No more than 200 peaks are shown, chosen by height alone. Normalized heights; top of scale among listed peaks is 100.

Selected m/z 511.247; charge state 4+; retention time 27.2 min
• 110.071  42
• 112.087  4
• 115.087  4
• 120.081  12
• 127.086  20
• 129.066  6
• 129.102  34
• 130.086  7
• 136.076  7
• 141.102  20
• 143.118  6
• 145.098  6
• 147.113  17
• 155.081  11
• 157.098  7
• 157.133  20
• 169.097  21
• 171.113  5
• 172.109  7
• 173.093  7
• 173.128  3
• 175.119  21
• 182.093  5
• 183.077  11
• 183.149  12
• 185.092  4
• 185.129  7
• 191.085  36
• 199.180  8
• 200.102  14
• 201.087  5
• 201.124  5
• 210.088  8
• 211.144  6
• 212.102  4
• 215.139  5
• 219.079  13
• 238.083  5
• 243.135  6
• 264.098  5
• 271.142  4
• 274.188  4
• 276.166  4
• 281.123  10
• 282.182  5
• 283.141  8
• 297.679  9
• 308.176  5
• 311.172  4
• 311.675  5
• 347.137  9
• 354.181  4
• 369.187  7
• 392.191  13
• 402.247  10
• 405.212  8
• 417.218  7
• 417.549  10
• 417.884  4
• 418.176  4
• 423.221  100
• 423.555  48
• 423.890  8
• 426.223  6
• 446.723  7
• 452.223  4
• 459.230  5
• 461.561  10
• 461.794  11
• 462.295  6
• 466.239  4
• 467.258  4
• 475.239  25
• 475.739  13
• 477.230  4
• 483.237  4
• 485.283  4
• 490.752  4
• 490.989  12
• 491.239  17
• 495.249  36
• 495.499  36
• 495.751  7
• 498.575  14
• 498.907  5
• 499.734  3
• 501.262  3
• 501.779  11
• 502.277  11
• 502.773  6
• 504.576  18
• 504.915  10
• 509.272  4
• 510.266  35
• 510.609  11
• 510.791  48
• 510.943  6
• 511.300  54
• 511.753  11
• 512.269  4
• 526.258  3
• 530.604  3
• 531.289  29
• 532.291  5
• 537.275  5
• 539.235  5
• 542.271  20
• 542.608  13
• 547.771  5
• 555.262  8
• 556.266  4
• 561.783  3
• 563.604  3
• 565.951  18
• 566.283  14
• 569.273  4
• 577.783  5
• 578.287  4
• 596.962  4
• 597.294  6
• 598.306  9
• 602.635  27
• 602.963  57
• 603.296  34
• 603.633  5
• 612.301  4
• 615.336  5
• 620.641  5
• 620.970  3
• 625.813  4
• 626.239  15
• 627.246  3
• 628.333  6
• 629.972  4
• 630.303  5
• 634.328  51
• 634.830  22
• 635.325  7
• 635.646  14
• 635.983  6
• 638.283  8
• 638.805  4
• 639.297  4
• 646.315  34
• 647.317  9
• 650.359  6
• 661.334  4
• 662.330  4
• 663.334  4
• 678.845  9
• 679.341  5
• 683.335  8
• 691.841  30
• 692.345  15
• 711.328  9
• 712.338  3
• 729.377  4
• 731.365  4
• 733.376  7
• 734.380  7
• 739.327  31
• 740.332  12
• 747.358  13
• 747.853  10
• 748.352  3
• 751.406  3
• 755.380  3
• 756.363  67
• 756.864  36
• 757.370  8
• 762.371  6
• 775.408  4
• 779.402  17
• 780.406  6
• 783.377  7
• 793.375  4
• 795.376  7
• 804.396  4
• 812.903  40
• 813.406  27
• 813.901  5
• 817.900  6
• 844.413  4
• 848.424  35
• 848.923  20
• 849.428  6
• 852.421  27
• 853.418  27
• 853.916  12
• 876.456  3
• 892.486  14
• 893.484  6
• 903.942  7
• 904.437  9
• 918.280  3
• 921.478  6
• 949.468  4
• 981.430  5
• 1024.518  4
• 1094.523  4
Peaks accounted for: 175.119 -> y1 +R, 274.188 -> y2 +V, 402.247 -> y3 +Q, 531.289 -> y4 +E, 646.315 -> y5 +D, 783.377 -> y6 +H, 392.191 -> y6++, 499.734 -> y8++ +SQ, 577.783 -> y9++ +R, 634.328 -> y10++ +L, 423.221 -> y10+++, 691.841 -> y11++ +D, 461.561 -> y11+++, 812.903 -> y13++ +LE, 542.271 -> y13+++, 848.424 -> y14++ +A, 565.951 -> y14+++, 219.079 -> b2 +M(ox)A, 347.137 -> b3 +Q, 418.176 -> b4 +A, 981.430 -> y8-NH3, 569.273 -> y9-NH3++, 625.813 -> y10-NH3++, 683.335 -> y11-NH3++, 747.358 -> y12-H2O++, 804.396 -> y13-NH3++, 903.942 -> y15-NH3++, 155.081 -> b2-CH4SO, 283.141 -> b3-CH4SO, 467.258 -> b5-CH4SO, 711.328 -> b7-CH4SO, 191.085 -> a2, 495.249 -> prec-CH4SO++++, 157.133 -> internal AL-CO, 172.109 -> internal AQ-CO, 185.129 -> internal AL, 200.102 -> internal AQ, 215.139 -> internal LE-CO, 243.135 -> internal LE, 271.142 -> internal AQA, 485.283 -> internal LRSQ, 110.071 -> immonium H, 112.087 -> immonium R-NH3, 423.555 -> y10+++ M+1, 423.890 -> y10+++ M+2, 495.499 -> prec-CH4SO++++ M+1, 495.751 -> prec-CH4SO++++ M+2, 532.291 -> y4 M+1, 542.608 -> y13+++ M+1, 566.283 -> y14+++ M+1, 578.287 -> y9++ M+1, 634.830 -> y10++ M+1, 647.317 -> y5 M+1, 692.345 -> y11++ M+1, 712.338 -> b7-CH4SO M+1, 747.853 -> y12-H2O++ M+1, 748.352 -> y12-H2O++ M+2, 813.406 -> y13++ M+1, 813.901 -> y13++ M+2, 848.923 -> y14++ M+1, 849.428 -> y14++ M+2, 904.437 -> y15-NH3++ M+1
Leading candidate: M(ox)AQALEDLRSQHDEQVR (0.99)
Modifications: oxidation on M1; Elemental formula: C82H136N28O31S; Bond coverage: 13 of 16; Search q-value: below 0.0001; From protein: Lamin-B2 (Lmnb2, P21619); Protein positions: 234-250; Residues whose order the peaks leave open: M1-A2, L5-E6, S10-Q11

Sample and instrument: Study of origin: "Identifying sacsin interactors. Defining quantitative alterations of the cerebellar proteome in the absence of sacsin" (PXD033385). The study's record names Homo sapiens and Mus musculus. The proteins underwent trypsin digestion. Fragmentation used: HCD.